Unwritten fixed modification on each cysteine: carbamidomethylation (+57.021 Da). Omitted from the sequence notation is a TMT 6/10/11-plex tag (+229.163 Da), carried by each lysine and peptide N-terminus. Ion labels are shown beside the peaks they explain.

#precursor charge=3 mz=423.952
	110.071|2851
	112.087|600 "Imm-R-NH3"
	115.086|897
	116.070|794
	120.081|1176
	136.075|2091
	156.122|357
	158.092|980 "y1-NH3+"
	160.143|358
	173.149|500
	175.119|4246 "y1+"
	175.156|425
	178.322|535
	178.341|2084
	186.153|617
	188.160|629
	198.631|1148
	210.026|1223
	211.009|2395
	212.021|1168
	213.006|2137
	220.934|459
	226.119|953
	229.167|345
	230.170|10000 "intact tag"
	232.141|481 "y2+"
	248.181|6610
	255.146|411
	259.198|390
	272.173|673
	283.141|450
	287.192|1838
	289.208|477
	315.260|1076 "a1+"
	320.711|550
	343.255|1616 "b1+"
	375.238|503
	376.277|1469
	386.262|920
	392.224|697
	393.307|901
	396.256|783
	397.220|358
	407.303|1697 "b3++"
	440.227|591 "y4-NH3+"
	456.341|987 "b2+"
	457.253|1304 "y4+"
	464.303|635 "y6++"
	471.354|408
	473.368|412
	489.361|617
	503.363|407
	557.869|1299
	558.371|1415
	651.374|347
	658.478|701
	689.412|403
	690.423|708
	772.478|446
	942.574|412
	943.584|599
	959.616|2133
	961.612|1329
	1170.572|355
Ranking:
#1 ILKPQGR (more likely than not, 65%)
#2 LIKPQGR (less likely, 35%)

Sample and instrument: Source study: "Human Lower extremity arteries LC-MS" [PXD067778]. This one is from Homo sapiens. The sample: material: lower extremity artery. The proteins were cleaved with trypsin. Precursors were fragmented using HCD; instrument: TripleTOF 5600.